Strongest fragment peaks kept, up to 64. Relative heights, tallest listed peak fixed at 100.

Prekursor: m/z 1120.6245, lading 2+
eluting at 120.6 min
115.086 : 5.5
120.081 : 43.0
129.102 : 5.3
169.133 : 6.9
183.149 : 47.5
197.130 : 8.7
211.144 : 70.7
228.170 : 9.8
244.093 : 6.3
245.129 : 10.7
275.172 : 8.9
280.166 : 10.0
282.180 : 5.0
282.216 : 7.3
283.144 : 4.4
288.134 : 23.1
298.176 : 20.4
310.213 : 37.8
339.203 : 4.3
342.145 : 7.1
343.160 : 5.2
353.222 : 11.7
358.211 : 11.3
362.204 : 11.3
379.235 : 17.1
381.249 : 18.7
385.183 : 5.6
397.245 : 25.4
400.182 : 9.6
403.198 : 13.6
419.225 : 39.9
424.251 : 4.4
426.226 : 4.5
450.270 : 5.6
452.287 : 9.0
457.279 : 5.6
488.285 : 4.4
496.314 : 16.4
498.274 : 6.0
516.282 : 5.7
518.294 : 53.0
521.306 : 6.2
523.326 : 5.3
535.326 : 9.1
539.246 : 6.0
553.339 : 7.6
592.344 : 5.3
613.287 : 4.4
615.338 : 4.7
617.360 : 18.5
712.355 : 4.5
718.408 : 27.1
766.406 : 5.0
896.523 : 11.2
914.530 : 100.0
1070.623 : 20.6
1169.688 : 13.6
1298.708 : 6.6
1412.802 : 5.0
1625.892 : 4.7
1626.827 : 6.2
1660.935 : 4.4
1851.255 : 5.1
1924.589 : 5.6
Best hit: GTFPLVAAANEVGVPVTVVGSGAK
Chance of being right: 90%
Lower-ranked matches: none in contention
Calculated monoisotopic mass: 2239.2212 Da; Precursor error: +5.9 ppm; Matched intensity: 83%; Cleavages seen: 12 of 23; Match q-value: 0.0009; Neutral mass: 2239.234 Da; Order not fixed by the main ion series: G1-P4, A7-E11, G13-V14, P15-V16, G22-K24
Peaks accounted for: {"914.530": "y10", "211.144": "internal PL", "518.294": "y6", "183.149": "internal PL-28", "120.081": "immonium F", "419.225": "y5", "310.213": "internal PLV", "718.408": "y8", "397.245": "internal VPVT", "288.134": "b3-18", "1070.623": "y12", "298.176": "internal PVT", "381.249": "internal PLVA", "617.360": "y7", "496.314": "internal PVTVV", "1169.688": "y13", "403.198": "b4", "353.222": "internal VGVP", "362.204": "y4", "358.211": "internal FPL", "896.523": "y10-18", "245.129": "internal FP", "280.166": "internal PVT-18", "400.182": "internal NEVG", "452.287": "internal PLVAA", "275.172": "y3", "197.130": "internal VP", "553.339": "internal PVTVVG", "169.133": "internal VP-28", "244.093": "internal NE", "498.274": "b5-18", "516.282": "b5", "385.183": "b4-18", "457.279": "internal FPLV", "523.326": "internal PLVAAA", "129.102": "y1-18", "343.160": "internal NEV", "1625.892": "y18", "488.285": "a5"}

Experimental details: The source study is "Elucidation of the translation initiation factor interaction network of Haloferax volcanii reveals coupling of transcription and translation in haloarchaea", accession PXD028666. This one is from Haloferax volcanii. Sample conditions: material: cytoplasmic extract, nickel affinity eluate; extract: His6-tag co-affinity isolation, tryptic digest. Cleaved with trypsin. Which instrument and fragmentation? LTQ Orbitrap Velos and HCD.